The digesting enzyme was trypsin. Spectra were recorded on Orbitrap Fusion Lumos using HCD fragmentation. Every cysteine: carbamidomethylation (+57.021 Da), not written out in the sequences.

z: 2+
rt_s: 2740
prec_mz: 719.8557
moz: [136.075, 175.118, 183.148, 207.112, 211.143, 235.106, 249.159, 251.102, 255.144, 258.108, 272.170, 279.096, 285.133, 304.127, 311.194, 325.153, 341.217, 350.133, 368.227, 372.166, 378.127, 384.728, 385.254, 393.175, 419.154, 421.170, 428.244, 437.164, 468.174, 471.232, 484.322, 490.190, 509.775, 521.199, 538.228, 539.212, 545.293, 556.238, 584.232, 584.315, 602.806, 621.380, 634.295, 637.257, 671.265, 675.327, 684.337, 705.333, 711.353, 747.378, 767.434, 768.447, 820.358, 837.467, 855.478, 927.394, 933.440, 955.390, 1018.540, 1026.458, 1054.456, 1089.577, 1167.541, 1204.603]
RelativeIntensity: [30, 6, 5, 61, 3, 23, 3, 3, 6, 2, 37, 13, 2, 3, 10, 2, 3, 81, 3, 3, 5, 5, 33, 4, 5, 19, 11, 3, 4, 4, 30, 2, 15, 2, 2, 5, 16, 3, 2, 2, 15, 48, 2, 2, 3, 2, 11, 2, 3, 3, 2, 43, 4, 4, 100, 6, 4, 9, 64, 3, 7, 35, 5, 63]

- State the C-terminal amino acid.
  R (arginine).

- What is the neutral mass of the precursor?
  The value is 1437.697 Da, the product of (m/z − 1.00728) and 2.

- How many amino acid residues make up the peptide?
  It has 12 residues.

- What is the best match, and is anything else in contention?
  - AYDAYSFHVLPR: firm, 99%

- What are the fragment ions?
  136.075	imm Y
175.118	y1
183.148	internal LP-CO
207.112	a2
211.143	internal LP
235.106	b2
251.102	internal YS
255.144	y2-NH3
272.170	y2
279.096	internal YD
285.133	internal FH
350.133	b3
368.227	y3-NH3
372.166	internal SFH
384.728	y6++
385.254	y3
393.175	a4
421.170	b4
428.244	y7++
437.164	internal DAYS
471.232	internal SFHV
484.322	y4
509.775	y8++
545.293	y9++
556.238	a5
584.232	b5
602.806	y10++
621.380	y5
671.265	b6
675.327	y11-H2O++
684.337	y11++
768.447	y6
837.467	y7-H2O
855.478	y7
927.394	a8
955.390	b8
1018.540	y8
1026.458	a9
1054.456	b9
1089.577	y9
1167.541	b10
1204.603	y10

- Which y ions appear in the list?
  y1, y2, y3, y4, y5, y6, y7, y8, y9, y10 and y11.

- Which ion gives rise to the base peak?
  m/z 855.478 is y7: the last 7 residues (SFHVLPR), charge 1+.